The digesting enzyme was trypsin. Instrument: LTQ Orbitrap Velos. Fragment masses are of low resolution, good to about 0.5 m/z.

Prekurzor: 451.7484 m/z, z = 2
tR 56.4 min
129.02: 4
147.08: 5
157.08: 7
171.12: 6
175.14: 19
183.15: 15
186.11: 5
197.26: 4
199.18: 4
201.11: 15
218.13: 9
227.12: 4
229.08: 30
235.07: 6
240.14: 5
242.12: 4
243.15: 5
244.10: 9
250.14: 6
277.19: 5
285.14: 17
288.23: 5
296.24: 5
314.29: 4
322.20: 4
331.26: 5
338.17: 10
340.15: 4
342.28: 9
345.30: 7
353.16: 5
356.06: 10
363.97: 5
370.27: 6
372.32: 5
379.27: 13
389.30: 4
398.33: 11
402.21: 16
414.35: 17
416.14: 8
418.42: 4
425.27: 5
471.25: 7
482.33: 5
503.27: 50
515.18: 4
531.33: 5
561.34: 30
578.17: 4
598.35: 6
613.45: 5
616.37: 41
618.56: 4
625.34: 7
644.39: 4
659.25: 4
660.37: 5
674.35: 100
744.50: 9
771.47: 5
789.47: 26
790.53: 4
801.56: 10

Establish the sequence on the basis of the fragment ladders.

The uncharged mass of the precursor at m/z 451.7484 (2+) is 901.482 Da.

y ladder as read from the C-terminus, with water plus a proton (19.018) as the base:
y1 147.08: +128.06 = K/Q
y2 244.10: +97.02 = P
y3 345.30: +101.20 = T
y5 561.34: +216.04 = possibly D + T, or E + S
y6 674.35: +113.01 = L/I
y7 789.47: +115.12 = D
Last y ion to whole peptide (MH+): 113.02 = L/I

b ladder from the N-terminus, baseline proton = 1.007:
b2 229.08: +228.07 = possibly D + L/I, or E + V, or M + P, or N + N
b3 342.28: +113.20 = L/I
b4 471.25: +128.97 = E
b6 659.25: +188.00 = possibly G + M, or S + T
End of the b ladder to MH+ - H2O: 225.23 = possibly K/Q + P

Given the precursor mass, the b ion at 471.25 and the y ion at 345.30 break bonds that are 86.95 apart: S

The peptide comes out as IDLESTPK, calculated mass 901.476 Da. Telling L from I or K from Q takes more than these masses.

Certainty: 99%
Annotated peaks:
* 147.08 = y1
* 201.11 = a2
* 227.12 = y2-NH3
* 229.08 = b2
* 244.10 = y2
* 314.29 = a3
* 338.17 = y6++
* 342.28 = b3
* 345.30 = y3
* 414.35 = y4-H2O
* 471.25 = b4
* 561.34 = y5
* 659.25 = b6
* 674.35 = y6
* 771.47 = y7-H2O
* 789.47 = y7
* 790.53 = y7 isotope